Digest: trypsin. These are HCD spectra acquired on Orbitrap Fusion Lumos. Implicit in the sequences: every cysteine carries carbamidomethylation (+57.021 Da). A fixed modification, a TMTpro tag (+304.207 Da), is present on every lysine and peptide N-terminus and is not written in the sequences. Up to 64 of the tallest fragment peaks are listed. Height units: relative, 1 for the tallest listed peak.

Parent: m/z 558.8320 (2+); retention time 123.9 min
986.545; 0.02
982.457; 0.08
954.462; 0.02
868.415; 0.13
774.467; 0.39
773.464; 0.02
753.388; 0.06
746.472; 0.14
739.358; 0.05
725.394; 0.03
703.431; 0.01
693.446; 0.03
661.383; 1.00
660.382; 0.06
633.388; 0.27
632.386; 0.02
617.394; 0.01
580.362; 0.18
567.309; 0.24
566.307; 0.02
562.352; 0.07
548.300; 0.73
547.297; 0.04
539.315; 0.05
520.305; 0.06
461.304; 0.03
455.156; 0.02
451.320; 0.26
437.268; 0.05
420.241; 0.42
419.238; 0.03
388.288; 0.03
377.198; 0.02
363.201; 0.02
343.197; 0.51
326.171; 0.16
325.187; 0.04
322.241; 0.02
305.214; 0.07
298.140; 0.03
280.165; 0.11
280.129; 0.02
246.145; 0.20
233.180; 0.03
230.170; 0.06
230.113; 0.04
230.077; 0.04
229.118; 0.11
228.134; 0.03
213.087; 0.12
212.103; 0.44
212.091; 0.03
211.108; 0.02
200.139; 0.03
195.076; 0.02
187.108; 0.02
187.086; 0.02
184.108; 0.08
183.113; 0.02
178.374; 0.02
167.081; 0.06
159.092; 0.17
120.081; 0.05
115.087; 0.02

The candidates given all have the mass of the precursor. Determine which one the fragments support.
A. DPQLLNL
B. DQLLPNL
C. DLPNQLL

B - DQLLPNL.

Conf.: 0.95
Marked peaks: 661.383 (b3) | 548.300 (b2) | 343.197 (y3) | 212.103 (int(PN)) | 420.241 (b1) | 774.467 (b4) | 633.388 (a3) | 246.145 (y2) | 326.171 (y3-NH3) | 746.472 (a4) | 229.118 (y2-NH3) | 184.108 (int(PN-CO)) | 305.214 (whole tag) | 520.305 (a2) | 325.187 (y3-H2O) | 228.134 (y2-H2O)